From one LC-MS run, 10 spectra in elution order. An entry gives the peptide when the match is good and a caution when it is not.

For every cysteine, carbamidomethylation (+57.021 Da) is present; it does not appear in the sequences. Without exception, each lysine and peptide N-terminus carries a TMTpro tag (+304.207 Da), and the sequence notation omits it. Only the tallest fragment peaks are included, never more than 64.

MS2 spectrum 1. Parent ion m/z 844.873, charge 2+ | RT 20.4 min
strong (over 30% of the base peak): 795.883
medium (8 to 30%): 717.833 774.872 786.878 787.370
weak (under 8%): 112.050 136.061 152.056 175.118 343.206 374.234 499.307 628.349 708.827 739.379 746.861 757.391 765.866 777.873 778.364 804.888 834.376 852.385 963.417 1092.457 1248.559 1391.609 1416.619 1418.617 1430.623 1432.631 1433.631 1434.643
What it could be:
  S(ph)SEEDEERPAR, likely, 80%
  SS(ph)EEDEERPAR, long shot, 10%
The doubt is over which residue is modified.
Fragment assignments for the first candidate: 795.883 (precursor-H3PO4 2+), 757.391 (y6), 834.376 (b5-H3PO4), 499.307 (y4), 343.206 (y3), 1092.457 (b7-H3PO4), 739.379 (y6-H2O), 628.349 (y5), 708.827 (b10-H3PO4 2+), 963.417 (b6-H3PO4), 1248.559 (b8-H3PO4), 175.118 (y1)

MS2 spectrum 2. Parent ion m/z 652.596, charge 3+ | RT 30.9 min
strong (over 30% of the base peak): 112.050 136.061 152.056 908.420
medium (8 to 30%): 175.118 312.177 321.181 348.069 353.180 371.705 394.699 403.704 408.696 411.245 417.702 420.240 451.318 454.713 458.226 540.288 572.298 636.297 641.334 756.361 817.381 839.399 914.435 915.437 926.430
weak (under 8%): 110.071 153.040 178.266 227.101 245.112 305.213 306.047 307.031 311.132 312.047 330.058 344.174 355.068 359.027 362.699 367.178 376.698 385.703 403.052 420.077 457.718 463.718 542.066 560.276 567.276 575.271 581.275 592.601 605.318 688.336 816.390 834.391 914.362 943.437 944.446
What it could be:
  DM(ox)S(ph)PTST(ph)DTEVHR, very likely, 90%
  DM(ox)S(ph)PTS(ph)TDTEVHR, long shot, 5%
The doubt is over which residue is modified.
Modified residues: oxidation on M2, phosphorylation on S3 and phosphorylation on T7
Elemental formula: C66[13C]7H121N19[15N]2O35P2S
Monoisotopic mass: 1954.7705 Da
Explained intensity: 20%
Backbone bonds with an ion: 8 of 12
Fragment assignments for the first candidate: 839.399 (y7-H3PO4), 641.334 (y5), 175.118 (y1), 636.297 (b3-H3PO4), 420.240 (b1), 312.177 (y2), 926.430 (y8-H3PO4), 756.361 (y6), 411.245 (y3), 540.288 (y4), 305.213 (tag ion), 567.276 (b2), 914.362 (b5-H2O), 463.718 (y8-H3PO4 2+), 110.071 (immonium H), 834.391 (b5-H3PO4)

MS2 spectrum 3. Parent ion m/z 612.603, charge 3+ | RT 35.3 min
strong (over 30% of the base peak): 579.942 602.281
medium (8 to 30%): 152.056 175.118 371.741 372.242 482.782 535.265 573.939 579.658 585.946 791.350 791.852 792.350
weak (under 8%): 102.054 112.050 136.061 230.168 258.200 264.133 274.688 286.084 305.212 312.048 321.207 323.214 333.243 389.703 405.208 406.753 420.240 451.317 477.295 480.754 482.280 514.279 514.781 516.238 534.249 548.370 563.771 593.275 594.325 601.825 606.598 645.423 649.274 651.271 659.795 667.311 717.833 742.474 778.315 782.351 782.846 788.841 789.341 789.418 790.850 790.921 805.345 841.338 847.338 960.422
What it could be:
  DDSRIS(ph)EDETER, very likely, 95%
Modified residues: phosphorylation on S6
Elemental formula: C63[13C]7H116N19[15N]2O34P
Monoisotopic mass: 1834.7907 Da
Explained intensity: 50%
Backbone bonds with an ion: 8 of 11
Specificity: one end was not made by the enzyme
Fragment assignments: 579.942 (precursor-H3PO4 3+), 602.281 (y10-H3PO4 2+), 535.265 (b2), 175.118 (y1), 534.249 (y4), 389.703 (b4 2+), 847.338 (y7-H3PO4), 659.795 (y11-H3PO4 2+), 420.240 (b1), 782.846 (b11-H3PO4 2+ isotope), 305.212 (tag ion), 782.351 (b11-H3PO4 2+), 480.754 (b6-H3PO4 2+), 960.422 (y8-H3PO4), 778.315 (y6), 717.833 (b10-H3PO4 2+), 651.271 (y10 2+), 606.598 (precursor-H2O 3+), 102.054 (immonium E), 405.208 (y3), 667.311 (b9-H3PO4 2+), 516.238 (y4-H2O), 649.274 (y5)

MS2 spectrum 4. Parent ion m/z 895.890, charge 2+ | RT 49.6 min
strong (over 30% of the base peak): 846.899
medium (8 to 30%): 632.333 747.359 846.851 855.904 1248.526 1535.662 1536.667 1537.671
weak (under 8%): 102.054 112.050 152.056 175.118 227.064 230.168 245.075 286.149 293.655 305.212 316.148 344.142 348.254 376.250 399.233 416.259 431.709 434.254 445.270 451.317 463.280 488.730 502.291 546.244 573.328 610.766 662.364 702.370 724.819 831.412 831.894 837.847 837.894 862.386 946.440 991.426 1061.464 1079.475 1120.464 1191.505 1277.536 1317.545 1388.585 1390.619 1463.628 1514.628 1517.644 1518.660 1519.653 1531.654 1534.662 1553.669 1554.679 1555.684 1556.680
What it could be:
  AS(ph)GAEEDDSELQR, near certain, 98%
Modified residues: phosphorylation on S2
Elemental formula: C62[13C]7H113N18[15N]2O33P
Monoisotopic mass: 1789.7692 Da
Explained intensity: 56%
Backbone bonds with an ion: 10 of 12
Fragment assignments: 846.899 (precursor-H3PO4 2+), 632.333 (y5), 747.359 (y6), 1248.526 (y11), 175.118 (y1), 445.270 (b2-H3PO4), 1061.464 (b8-H3PO4), 416.259 (y3), 376.250 (b1), 1317.545 (y12-H3PO4), 991.426 (y8), 1277.536 (b10-H3PO4), 862.386 (y7), 702.370 (b5-H3PO4), 305.212 (tag ion), 946.440 (b7-H3PO4), 227.064 (internal-ED-H2O), 348.254 (a1), 286.149 (y2-NH3), 831.412 (b6-H3PO4), 1120.464 (y9), 1191.505 (y10), 245.075 (internal-ED), 399.233 (y3-NH3), 102.054 (immonium E), 502.291 (b3-H3PO4), 1390.619 (b11-H3PO4), 573.328 (b4-H3PO4)

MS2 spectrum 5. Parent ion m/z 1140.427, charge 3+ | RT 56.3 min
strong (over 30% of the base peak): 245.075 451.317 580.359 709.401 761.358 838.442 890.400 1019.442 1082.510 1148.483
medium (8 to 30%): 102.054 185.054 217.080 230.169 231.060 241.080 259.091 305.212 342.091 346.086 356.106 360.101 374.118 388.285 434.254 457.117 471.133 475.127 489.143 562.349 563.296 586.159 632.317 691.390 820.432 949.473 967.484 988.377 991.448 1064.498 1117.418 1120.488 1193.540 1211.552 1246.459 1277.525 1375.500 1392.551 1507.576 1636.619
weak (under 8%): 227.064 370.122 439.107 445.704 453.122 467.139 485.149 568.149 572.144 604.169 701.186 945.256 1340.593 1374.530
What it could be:
  EES(ph)EEEEEDDEDDDEEDEEEEK, near certain, 99%
Modified residues: phosphorylation on S3
Elemental formula: C119[13C]14H198N25[15N]4O73P
Monoisotopic mass: 3418.2761 Da
Explained intensity: 86%
Backbone bonds with an ion: 14 of 21
Fragment assignments: 451.317 (y1), 580.359 (y2), 709.401 (y3), 838.442 (y4), 1082.510 (y6), 1148.483 (b7-H3PO4), 890.400 (b5-H3PO4), 1019.442 (b6-H3PO4), 245.075 (internal-ED), 761.358 (b4-H3PO4), 1277.525 (b8-H3PO4), 434.254 (b1), 241.080 (internal-EE-H2O), 1211.552 (y7), 967.484 (y5), 259.091 (internal-EE), 1117.418 (b6), 342.091 (internal-EDD-H2O), 360.101 (internal-EDD), 988.377 (b5), 356.106 (internal-EED-H2O), 691.390 (y3-H2O), 820.432 (y4-H2O), 563.296 (b2), 632.317 (b3-H3PO4), 1392.551 (b9-H3PO4), 1193.540 (y7-H2O), 305.212 (tag ion), 475.127 (internal-DDED), 1246.459 (b7), 217.080 (internal-ED-CO), 374.118 (internal-EED), 231.060 (internal-DD), 562.349 (y2-H2O), 102.054 (immonium E), 949.473 (y5-H2O), 1507.576 (b10-H3PO4), 346.086 (internal-DDD), 1064.498 (y6-H2O), 1636.619 (b11-H3PO4), 1375.500 (b8), 489.143 (internal-EEDD), 1340.593 (y8), 227.064 (internal-ED-H2O)

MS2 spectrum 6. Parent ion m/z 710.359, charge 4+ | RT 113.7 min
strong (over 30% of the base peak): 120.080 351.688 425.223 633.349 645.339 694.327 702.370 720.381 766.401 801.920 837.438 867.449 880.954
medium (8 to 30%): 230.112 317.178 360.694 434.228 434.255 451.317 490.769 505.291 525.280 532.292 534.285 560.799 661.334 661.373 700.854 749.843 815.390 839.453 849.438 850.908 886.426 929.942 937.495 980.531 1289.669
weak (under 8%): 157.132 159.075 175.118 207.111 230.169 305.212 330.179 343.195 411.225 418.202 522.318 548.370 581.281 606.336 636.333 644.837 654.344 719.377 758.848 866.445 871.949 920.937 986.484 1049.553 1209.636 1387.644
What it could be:
  EAQSFISAAIEPES(ph)GKSNER, toss-up, 60%
  EAQSFISAAIEPESGKS(ph)NER, toss-up, 40%
The doubt is over which residue is modified.
Fragment assignments for the first candidate: 645.339 (y9-H3PO4 2+), 867.449 (b5), 120.080 (immonium F), 720.381 (b4), 702.370 (b4-H2O), 880.954 (y14-H3PO4 2+), 766.401 (y11-H3PO4 2+), 694.327 (y9 2+), 801.920 (y12-H3PO4 2+), 633.349 (b3), 837.438 (y13-H3PO4 2+), 929.942 (y14 2+), 850.908 (y12 2+), 815.390 (y11 2+), 505.291 (b2), 1289.669 (y9-H3PO4), 749.843 (y10-H2O 2+), 849.438 (b5-H2O), 434.255 (b1), 980.531 (b6), 937.495 (y15-H3PO4 2+), 886.426 (y13 2+), 839.453 (a5), 230.112 (internal-SAA), 532.292 (y7-H3PO4 2+), 159.075 (internal-SA), 418.202 (y3), 986.484 (y15 2+), 175.118 (y1), 343.195 (internal-ISAA), 1049.553 (b7-H2O), 1387.644 (y9), 758.848 (y10 2+), 305.212 (tag ion), 581.281 (y7 2+), 1209.636 (b9), 920.937 (y14-H2O 2+)

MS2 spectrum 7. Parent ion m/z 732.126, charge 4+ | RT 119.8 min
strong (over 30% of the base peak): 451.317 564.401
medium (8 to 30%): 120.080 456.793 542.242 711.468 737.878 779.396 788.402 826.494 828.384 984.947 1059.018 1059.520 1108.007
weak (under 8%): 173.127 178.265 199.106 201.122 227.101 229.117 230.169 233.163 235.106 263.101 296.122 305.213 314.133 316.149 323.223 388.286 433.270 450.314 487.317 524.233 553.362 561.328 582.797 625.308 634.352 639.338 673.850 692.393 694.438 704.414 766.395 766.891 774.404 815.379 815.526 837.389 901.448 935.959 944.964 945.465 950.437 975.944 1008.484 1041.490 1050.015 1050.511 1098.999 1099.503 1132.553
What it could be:
  QQSTGSDRLS(ph)QTPESLDFLK, very likely, 95%
Modified residues: phosphorylation on S10
Elemental formula: C110[13C]14H204N29[15N]4O45P
Monoisotopic mass: 2924.4778 Da
Explained intensity: 81%
Backbone bonds with an ion: 11 of 19
Fragment assignments: 451.317 (y1), 564.401 (y2), 828.384 (b12-H2O 2+), 120.080 (immonium F), 1059.520 (b17-H3PO4 2+ isotope), 788.402 (b12-H3PO4 2+), 1059.018 (b17-H3PO4 2+), 711.468 (y3), 1108.007 (b17 2+), 826.494 (y4), 737.878 (b11-H3PO4 2+), 984.947 (b15-H2O 2+), 542.242 (internal-PESLD), 296.122 (internal-PES-H2O), 901.448 (b14-H3PO4 2+), 227.101 (internal-PE), 1099.503 (b17-NH3 2+), 837.389 (b12 2+), 945.465 (b15-H3PO4 2+ isotope), 950.437 (b14 2+), 314.133 (internal-PES), 235.106 (internal-DF-CO), 305.213 (tag ion), 944.964 (b15-H3PO4 2+), 433.270 (b1), 673.850 (b10-H3PO4 2+), 316.149 (internal-SLD), 1132.553 (b18-H3PO4 2+), 1008.484 (b7), 199.106 (internal-TP), 561.328 (b2), 582.797 (b8 2+), 1098.999 (b17-H2O 2+), 639.338 (b9 2+), 201.122 (internal-SL), 173.127 (internal-SL-CO), 229.117 (internal-LD), 263.101 (internal-DF), 694.438 (y3-NH3), 1041.490 (b16-H2O 2+)

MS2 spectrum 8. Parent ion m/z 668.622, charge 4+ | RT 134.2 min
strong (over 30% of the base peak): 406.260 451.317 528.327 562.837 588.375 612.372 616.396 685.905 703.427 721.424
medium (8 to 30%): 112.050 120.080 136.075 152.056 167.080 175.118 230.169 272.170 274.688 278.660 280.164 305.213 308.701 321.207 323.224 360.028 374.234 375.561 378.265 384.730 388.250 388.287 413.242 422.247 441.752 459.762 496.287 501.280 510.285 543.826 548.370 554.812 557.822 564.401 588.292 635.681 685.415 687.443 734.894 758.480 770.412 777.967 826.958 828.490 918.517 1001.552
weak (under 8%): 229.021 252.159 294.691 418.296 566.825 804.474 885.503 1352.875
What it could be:
  TPLSTGGTLAFVS(ph)PSLAVHK, near certain, 98%
Modified residues: phosphorylation on S13
Elemental formula: C106[13C]14H198N25[15N]4O36P
Monoisotopic mass: 2670.4643 Da
Explained intensity: 62%
Backbone bonds with an ion: 13 of 19
Fragment assignments: 451.317 (y1), 721.424 (y11-H3PO4 2+), 612.372 (y9-H3PO4 2+), 685.905 (y10-H3PO4 2+), 528.327 (y7 2+), 616.396 (b3), 562.837 (y8-H3PO4 2+), 588.375 (y2), 406.260 (b1), 703.427 (b4), 305.213 (tag ion), 770.412 (y11 2+), 1001.552 (b8-H2O), 120.080 (immonium F), 685.415 (b4-H2O), 918.517 (b7), 687.443 (y3), 777.967 (y12-H3PO4 2+), 758.480 (y4), 734.894 (y10 2+), 378.265 (a1), 828.490 (y13-H3PO4 2+), 826.958 (y12 2+), 804.474 (b5), 294.691 (y2 2+), 885.503 (y15-H3PO4 2+)

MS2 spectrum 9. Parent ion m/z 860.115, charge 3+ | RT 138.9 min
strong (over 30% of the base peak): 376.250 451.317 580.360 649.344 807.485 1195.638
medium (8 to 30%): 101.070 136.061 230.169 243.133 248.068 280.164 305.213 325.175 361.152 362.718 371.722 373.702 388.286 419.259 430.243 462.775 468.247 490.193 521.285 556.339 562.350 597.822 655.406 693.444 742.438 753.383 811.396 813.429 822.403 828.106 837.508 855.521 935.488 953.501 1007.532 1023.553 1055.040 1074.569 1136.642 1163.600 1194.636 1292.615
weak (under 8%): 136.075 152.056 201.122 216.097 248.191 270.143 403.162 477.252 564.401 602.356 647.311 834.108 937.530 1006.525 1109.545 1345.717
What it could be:
  APT(ph)VSISCLELSENLEK, near certain, 99%
Modified residues: phosphorylation on T3
Elemental formula: C96[13C]14H187N22[15N]4O39PS
Monoisotopic mass: 2577.3258 Da
Explained intensity: 52%
Backbone bonds with an ion: 9 of 16
Fragment assignments: 451.317 (y1), 580.360 (y2), 376.250 (b1), 807.485 (y4), 655.406 (b4-H3PO4), 822.403 (b5-H2O), 305.213 (tag ion), 693.444 (y3), 1023.553 (y6), 562.350 (y2-H2O), 248.068 (internal-SC), 855.521 (b6-H3PO4), 556.339 (b3-H3PO4), 935.488 (b6-H2O), 953.501 (b6), 361.152 (internal-ISC), 753.383 (b4), 243.133 (internal-LE), 490.193 (internal-SCLE), 742.438 (b5-H3PO4), 1007.532 (y6-NH3 isotope), 1136.642 (y7), 403.162 (internal-CLE), 1006.525 (y6-NH3), 201.122 (internal-SI)

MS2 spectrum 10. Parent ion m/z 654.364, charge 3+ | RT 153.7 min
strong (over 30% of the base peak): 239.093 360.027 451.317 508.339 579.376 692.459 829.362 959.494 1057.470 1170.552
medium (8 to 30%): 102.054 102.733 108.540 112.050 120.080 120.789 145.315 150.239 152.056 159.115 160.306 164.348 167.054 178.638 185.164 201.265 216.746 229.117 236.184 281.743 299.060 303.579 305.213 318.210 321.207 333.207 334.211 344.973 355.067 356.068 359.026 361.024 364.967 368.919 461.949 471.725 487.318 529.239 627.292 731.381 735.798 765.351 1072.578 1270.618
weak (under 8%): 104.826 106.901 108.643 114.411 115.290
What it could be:
  S(ph)LEDLDLVIAGK, very likely, 90%
Modified residues: phosphorylation on S1
Elemental formula: C72[13C]14H148N15[15N]4O29P
Monoisotopic mass: 1960.0779 Da
Explained intensity: 45%
Backbone bonds with an ion: 7 of 11
Fragment assignments: 508.339 (y2), 1057.470 (b6), 579.376 (y3), 451.317 (y1), 692.459 (y4), 1170.552 (b7), 959.494 (b6-H3PO4), 829.362 (b4), 305.213 (tag ion), 1072.578 (b7-H3PO4), 487.318 (b2-H3PO4), 731.381 (b4-H3PO4), 229.117 (internal-DL), 102.054 (immonium E)

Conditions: The peptides come from proteins digested with trypsin. Fragmentation mode: HCD.